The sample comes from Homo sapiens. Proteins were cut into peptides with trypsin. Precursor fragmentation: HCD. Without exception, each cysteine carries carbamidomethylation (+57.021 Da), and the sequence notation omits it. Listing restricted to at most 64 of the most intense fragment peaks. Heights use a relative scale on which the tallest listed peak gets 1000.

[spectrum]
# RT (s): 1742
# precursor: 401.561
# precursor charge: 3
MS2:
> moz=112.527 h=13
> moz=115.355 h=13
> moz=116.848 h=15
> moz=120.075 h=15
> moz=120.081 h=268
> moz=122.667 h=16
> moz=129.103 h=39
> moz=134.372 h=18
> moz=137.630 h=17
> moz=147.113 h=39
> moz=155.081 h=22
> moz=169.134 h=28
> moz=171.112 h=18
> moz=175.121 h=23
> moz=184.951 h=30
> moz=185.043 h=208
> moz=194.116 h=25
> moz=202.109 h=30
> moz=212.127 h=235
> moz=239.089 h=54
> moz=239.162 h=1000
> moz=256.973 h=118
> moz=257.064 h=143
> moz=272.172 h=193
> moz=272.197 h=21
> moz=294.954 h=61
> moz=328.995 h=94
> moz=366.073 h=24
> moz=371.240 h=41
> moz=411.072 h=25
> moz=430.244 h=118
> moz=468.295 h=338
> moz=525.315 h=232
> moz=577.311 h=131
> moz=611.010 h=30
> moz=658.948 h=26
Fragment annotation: 175.121 y1 +R | 272.172 y2 +P | 371.240 y3 +V | 468.295 y4 +P | 525.315 y5 +G | 430.244 b4 | 577.311 b5 +F | 120.081 immonium F
Hits: {"RVSSFTGPVPR": "99%"}
Chemical formula: C53H87N17O15 | Calculated monoisotopic mass: 1201.6568 Da | Protein match: Host cell factor 2 (HCFC2, Q9Y5Z7) | Position in protein: 11-21 | Neutral mass: 1201.661 Da | Stretches of unproven order: R1-S4